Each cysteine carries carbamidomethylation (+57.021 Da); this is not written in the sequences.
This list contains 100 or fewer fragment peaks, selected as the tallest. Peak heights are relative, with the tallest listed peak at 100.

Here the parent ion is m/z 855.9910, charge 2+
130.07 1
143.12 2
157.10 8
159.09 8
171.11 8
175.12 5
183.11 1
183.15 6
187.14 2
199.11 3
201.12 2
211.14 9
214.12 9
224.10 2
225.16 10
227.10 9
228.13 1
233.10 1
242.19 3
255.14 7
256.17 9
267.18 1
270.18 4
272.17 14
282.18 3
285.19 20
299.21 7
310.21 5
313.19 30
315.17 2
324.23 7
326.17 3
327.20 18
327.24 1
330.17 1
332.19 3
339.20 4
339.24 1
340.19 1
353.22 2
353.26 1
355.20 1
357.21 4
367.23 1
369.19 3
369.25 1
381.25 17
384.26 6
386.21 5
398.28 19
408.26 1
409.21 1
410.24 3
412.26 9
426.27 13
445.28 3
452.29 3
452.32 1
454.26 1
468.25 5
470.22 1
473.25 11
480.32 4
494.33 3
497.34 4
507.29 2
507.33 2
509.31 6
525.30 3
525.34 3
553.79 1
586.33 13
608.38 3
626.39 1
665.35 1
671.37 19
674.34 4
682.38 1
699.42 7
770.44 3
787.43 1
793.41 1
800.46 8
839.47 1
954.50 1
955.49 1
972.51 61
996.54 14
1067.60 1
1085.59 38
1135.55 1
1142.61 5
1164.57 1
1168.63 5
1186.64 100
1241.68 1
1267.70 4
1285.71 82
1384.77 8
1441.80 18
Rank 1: IGVGVVTLDGTILSNPR (prob. 99%)
PTMs: none; Calculated mass: 1709.9676 Da; Precursor mass error: -0.1 ppm; Matched intensity: 70%; Bond coverage: 14 of 16; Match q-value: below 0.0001
Fragment matches:
143.12: a_2
157.10: internal GV
171.11: b_2
175.12: y_1
183.11: internal VT-H2O
201.12: internal VT
214.12: internal GVG
242.19: a_3
255.14: y_2-NH3
256.17: internal VGV
270.18: b_3
272.17: y_2
299.21: a_4
313.19: internal GVGV
315.17: internal LSN
327.20: b_4
330.17: internal TLD
357.21: internal GVVT
369.19: y_3-NH3
386.21: y_3
398.28: a_5
408.26: b_5-H2O
426.27: b_5
473.25: y_4
497.34: a_6
507.33: b_6-H2O
525.34: b_6
586.33: y_5
608.38: b_7-H2O
626.39: b_7
699.42: y_6
800.46: y_7
839.47: y_8-H2O
954.50: y_9-H2O
972.51: y_9
1085.59: y_10
1168.63: y_11-H2O
1186.64: y_11
1267.70: y_12-H2O
1285.71: y_12
1384.77: y_13
1441.80: y_14

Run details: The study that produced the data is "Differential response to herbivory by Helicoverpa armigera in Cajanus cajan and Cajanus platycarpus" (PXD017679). Derived from Cajanus cajan. Conditions of this sample: material: leaf. Digest: trypsin. Mass spectrometer used: Q Exactive HF.